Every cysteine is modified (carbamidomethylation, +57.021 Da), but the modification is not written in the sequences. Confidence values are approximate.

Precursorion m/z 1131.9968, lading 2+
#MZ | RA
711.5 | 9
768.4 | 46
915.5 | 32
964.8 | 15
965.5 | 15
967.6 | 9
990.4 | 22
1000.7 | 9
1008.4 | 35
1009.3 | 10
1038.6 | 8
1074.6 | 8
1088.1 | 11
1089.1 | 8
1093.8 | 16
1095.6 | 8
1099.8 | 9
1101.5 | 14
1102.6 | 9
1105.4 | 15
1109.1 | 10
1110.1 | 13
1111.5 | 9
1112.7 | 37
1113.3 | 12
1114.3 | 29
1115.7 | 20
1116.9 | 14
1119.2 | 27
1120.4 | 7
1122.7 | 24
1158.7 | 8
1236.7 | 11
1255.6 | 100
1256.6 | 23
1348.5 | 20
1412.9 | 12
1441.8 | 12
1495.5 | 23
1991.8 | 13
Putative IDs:
#1 DTLCGDCWPGWFGPWGVPR, 99%
Monoisotopic mass: 2261.9775 Da
Error: +0.7 ppm
Bond coverage: 10 of 18
Protein: Tumor necrosis factor receptor superfamily member 19L (RELT, Q969Z4)
Protein positions: 87-105
Taxon: Homo sapiens
Observed mass: 2261.979 Da
Ion assignments:
1255.6 → y11
768.4 → y7
1008.4 → b8
915.5 → y8
1495.5 → b12
1256.6 → y11+i
990.4 → b8-18
1348.5 → b11
1105.4 → b9
1101.5 → y9
1991.8 → b17
1441.8 → y12
1009.3 → b8+i
1102.6 → y9+i
711.5 → y6
967.6 → y16(2+)
1074.6 → y18(2+)
1158.7 → y10

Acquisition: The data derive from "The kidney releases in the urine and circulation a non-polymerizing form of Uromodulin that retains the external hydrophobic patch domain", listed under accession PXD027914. The biological material was derived from Homo sapiens. Conditions of this sample: method: Orbitrap Fusion Lumos, trypsin digest, CID. Proteolytic enzyme: trypsin. Dissociation method: CID. Fragments were measured at unit resolution, so match them within 0.5 m/z.